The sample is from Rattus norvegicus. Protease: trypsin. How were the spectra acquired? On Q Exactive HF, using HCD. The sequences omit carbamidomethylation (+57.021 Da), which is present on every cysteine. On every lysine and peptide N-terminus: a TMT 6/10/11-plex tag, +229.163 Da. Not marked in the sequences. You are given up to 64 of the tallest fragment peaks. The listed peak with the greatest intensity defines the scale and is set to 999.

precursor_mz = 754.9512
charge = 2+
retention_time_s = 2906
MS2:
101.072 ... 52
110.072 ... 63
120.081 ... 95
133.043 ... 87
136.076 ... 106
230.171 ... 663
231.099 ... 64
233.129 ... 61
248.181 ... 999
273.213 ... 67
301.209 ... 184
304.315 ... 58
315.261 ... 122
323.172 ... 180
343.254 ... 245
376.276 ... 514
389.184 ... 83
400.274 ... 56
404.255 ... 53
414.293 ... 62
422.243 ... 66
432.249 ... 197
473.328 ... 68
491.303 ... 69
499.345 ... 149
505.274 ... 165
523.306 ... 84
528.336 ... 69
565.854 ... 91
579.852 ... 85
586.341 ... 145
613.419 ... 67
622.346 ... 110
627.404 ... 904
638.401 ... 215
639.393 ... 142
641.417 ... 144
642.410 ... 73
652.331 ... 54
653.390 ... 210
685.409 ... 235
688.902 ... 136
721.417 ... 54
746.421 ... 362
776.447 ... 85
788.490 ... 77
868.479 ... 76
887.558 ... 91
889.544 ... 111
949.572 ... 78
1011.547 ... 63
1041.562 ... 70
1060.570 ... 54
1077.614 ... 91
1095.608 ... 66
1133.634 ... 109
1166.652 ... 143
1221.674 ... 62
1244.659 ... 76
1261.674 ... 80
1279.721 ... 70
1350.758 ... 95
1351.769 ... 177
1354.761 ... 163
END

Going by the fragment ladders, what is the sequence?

Precursor (2+) at m/z 754.9512: neutral mass 1507.888 Da.

We read the y series from the C-terminus, starting from water plus a proton (19.018):
y1 376.276: +357.258 = K(+229.16)
y2 491.303: +115.027 = D
y3 622.346: +131.043 = M
y4 721.417: +99.071 = V
y5 868.479: +147.062 = F
y? 1095.608: +227.129 = a gap that fits A + R, or L/I + N, or Q + V (order open)
y? 1166.652: +71.044 = A
From the last y ion to the whole peptide (MH+): 342.24 = L/I with the terminal +229.16

b ions in order from the N-terminus, measured from a proton (1.007):
b1 343.254: +342.247 = L/I with the terminal +229.16
b2 414.293: +71.039 = A
b? 528.336: +114.043 = a mass that would fit N, or G + G
b? 641.417: +113.081 = L/I
b? 788.490: +147.073 = F
b? 887.558: +99.068 = V
b? 1133.634: +246.076 = a gap that fits D + M (order open)
Subtracting water and the last b ion from MH+: 357.25 = K(+229.16)

From these steps alone: LA[114.043]LFVMDK. L = Leu or Ile.

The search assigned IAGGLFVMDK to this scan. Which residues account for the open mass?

GG accounts for the 114.043 gap (calc. 114.043).
Total: 1507.884 Da calculated, 1507.888 Da from the precursor.

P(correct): 0.99
Matched peaks: {"376.276": "y1", "491.303": "y2", "622.346": "y3", "721.417": "y4", "868.479": "y5", "1095.608": "y8", "1166.652": "y9", "343.254": "b1", "414.293": "b2", "528.336": "b4", "641.417": "b5", "788.490": "b6", "887.558": "b7", "1133.634": "b9", "1077.614": "y8-H2O", "315.261": "a1", "120.081": "Imm-F", "230.171": "cleaved tag"}